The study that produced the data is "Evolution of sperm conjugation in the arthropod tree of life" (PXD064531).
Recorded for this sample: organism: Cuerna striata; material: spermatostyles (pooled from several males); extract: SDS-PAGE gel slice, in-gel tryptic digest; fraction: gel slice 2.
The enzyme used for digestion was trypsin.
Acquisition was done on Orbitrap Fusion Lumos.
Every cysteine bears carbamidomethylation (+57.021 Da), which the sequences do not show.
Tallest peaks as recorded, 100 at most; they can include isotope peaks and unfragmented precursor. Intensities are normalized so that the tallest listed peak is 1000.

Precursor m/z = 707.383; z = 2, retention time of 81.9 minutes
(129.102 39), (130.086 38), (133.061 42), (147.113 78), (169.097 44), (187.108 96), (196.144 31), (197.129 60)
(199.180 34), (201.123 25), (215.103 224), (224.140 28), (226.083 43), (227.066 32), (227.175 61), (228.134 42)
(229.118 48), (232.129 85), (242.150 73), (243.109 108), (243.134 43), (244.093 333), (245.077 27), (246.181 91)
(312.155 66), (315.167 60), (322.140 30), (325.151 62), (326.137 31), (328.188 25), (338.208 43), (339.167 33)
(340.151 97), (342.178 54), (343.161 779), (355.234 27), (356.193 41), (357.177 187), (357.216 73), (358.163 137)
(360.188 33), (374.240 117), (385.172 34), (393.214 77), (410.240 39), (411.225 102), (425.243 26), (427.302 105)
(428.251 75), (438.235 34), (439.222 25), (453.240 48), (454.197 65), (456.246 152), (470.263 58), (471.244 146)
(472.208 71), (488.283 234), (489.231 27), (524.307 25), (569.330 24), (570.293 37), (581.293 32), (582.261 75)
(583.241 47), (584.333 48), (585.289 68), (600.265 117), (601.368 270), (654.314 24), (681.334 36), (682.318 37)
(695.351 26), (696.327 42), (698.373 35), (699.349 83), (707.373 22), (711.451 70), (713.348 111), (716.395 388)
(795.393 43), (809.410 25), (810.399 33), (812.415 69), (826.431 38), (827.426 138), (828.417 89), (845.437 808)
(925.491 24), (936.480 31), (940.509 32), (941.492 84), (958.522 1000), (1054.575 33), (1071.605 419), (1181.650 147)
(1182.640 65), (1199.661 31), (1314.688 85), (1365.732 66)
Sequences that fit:
1. VDQLLEDLNQVK	secure
Modified residues: none; Theoretical neutral mass: 1412.7511 Da; Matched intensity: 76%; Backbone bonds with an ion: 11 of 11; Protein match: DUF4795 domain-containing protein (g.27942, A0A1B6GVF0); Position in protein: 93-104; Precursor neutral mass: 1412.751 Da; Order taken from the database: none
Peak annotations: 958.522 = y8 | 845.437 = y7 | 343.161 = b3 | 1071.605 = y9 | 716.395 = y6 | 244.093 = int(DQ) | 601.368 = y5 | 488.283 = y4 | 215.103 = b2 | 357.177 = int(DQL) | 456.246 = b4 | 1181.650 = y10-18 | 471.244 = int(LLED) | 827.426 = y7-18 | 358.163 = int(LED) | 374.240 = y3 | 243.109 = int(NQ) | 340.151 = int(LED-18) | 187.108 = a2 | 246.181 = y2 | 828.417 = y7-17 | 1314.688 = y11 | 941.492 = y8-17 | 147.113 = y1 | 428.251 = a4 | 357.216 = y3-17 | 242.150 = int(QL) | 472.208 = int(EDLN) | 325.151 = b3-18 | 227.175 = int(LL) | 315.167 = a3 | 470.263 = int(DQLL) | 342.178 = int(NQV) | 229.118 = int(DL) | 243.134 = int(LE) | 795.393 = b7-18 | 228.134 = int(LN) | 356.193 = int(LNQ) | 129.102 = y1-18 | 130.086 = y1-17 | 698.373 = b6 | 199.180 = int(LL-28) | 438.235 = b4-18 | 1054.575 = y9-17 | 227.066 = int(ED-18) | 940.509 = y8-18 | 326.137 = b3-17 | 1199.661 = y10 | 245.077 = int(ED) | 355.234 = int(QLL) | 439.222 = b4-17 | 201.123 = int(DL-28) | 569.330 = b5